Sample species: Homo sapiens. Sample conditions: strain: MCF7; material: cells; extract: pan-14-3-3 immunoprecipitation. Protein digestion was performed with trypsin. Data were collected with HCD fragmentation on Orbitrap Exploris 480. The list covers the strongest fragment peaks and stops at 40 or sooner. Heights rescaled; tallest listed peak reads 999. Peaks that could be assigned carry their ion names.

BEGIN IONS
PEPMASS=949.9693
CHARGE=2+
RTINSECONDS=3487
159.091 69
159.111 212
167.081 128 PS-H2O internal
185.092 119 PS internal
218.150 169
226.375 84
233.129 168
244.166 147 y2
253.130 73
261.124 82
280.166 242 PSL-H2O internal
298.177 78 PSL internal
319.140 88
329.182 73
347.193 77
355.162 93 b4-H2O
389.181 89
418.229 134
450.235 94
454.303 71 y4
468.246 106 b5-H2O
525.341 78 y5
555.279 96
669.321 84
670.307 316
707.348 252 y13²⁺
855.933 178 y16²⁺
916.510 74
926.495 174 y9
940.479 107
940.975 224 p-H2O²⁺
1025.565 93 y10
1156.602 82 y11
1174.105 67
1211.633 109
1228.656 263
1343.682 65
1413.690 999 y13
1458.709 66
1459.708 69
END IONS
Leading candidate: STPSLPC(cam)MVSAQDAPLPK (fairly high)
Mods: carbamidomethylation on C7
Monoisotopic mass: 1897.9278 Da
Intensity explained: 53%
Observed mass: 1897.924 Da
Stretches of unproven order: S1-T2, P3-L5, P6-C7, S10-D13, P15-L16, P17-K18